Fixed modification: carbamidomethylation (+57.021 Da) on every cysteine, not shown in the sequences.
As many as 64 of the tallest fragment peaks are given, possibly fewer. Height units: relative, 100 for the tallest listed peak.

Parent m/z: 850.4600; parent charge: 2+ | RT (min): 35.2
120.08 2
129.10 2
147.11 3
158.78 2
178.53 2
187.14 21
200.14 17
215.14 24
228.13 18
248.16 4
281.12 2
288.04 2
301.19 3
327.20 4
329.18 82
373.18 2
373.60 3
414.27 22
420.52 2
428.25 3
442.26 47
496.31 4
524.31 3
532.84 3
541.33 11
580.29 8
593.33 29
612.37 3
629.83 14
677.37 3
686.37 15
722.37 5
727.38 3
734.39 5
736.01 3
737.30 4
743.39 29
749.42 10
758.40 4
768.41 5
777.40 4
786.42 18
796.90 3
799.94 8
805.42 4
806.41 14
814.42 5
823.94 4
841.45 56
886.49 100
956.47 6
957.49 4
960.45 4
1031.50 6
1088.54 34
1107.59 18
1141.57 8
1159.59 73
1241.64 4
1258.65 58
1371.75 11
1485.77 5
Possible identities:
* TLNIVASDHRPFTTK (confidence 99%)
Elemental formula: C75H122N22O23 | Calculated mass: 1698.9053 Da | Residues whose order the peaks leave open: S7-D8, P11-T13
Fragment matches: y1 147.11; y2 248.16; y5 593.33; y6 749.42; y7 886.49; y9 1088.54; y10 1159.59; y10^2 580.29; y11 1258.65; y11^2 629.83; y12 1371.75; y12^2 686.37; y13 1485.77; y13^2 743.39; y14^2 799.94; b2 215.14; b3 329.18; b4 442.26; b5 541.33; b6 612.37; b8 814.42; b10 1107.59; b14^2 777.40; y1-18 129.10; y10-18 1141.57; y11-17 1241.64; y12-18^2 677.37; y13-18^2 734.39; b5-17 524.31; b14-18^2 768.41; a2 187.14; a3 301.19; a4 414.27; parent-18^2 841.45; internal LN-28 200.14; internal LN 228.13; internal NIV 327.20; F immonium 120.08

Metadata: Organism: Homo sapiens. Fragmentation | HCD.